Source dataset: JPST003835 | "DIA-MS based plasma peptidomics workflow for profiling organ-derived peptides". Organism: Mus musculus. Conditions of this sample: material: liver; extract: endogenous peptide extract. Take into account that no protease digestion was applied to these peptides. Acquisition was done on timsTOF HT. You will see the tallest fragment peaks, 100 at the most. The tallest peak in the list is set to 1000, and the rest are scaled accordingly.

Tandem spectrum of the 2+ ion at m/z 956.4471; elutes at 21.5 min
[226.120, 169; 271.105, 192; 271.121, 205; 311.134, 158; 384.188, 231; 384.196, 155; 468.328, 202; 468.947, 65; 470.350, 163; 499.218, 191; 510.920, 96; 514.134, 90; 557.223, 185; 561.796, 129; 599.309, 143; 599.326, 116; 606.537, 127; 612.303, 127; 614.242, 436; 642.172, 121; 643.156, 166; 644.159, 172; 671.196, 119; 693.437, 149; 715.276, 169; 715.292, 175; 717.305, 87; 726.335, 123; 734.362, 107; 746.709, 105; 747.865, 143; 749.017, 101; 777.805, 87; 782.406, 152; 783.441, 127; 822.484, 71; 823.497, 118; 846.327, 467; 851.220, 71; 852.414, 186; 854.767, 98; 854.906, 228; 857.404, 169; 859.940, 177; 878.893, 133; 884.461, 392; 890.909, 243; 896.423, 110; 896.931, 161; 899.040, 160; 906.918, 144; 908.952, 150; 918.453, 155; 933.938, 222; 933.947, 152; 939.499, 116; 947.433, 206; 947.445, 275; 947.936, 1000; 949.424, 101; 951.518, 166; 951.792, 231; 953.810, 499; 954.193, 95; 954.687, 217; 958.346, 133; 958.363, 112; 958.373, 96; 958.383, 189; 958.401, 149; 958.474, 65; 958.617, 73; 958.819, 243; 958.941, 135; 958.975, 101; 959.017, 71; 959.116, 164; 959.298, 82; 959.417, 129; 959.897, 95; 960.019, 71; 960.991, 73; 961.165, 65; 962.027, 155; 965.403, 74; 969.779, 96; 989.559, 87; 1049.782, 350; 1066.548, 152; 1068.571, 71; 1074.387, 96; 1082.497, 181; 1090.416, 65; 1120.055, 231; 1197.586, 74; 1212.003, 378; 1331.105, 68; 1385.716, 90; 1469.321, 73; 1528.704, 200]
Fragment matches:
y2 +DH	271.105
y3 +L	384.188
y4 +D	499.218
y5 +D	614.242
y6 +T	715.292
y7 +M	846.327
y9 +ED	1090.416
y15²⁺	906.918
b4	468.328
b6 +PQ	693.437
b7 +E	822.484
b8 +E	951.518
b9 +D	1066.548
b10 +M	1197.586
b10²⁺	599.309
b13 +TDD	1528.704
b15²⁺ +LD	878.893
precursor-H2O²⁺	947.433
precursor-NH3²⁺	947.936
Top hit: VVIRPQEEDMTDDLDH - confident
PTMs: none | Calculated mass: 1910.8680 Da | Mass error: +6.1 ppm | Share of listed intensity explained: 27% | Bonds covered: 12 of 15 | From protein: Glycine N-acyltransferase-like protein Keg1 (Keg1, Q9DCY0) | Location: 55-70 | Organism: Mus musculus | Order not fixed by the main ion series: V2-R4, P5-Q6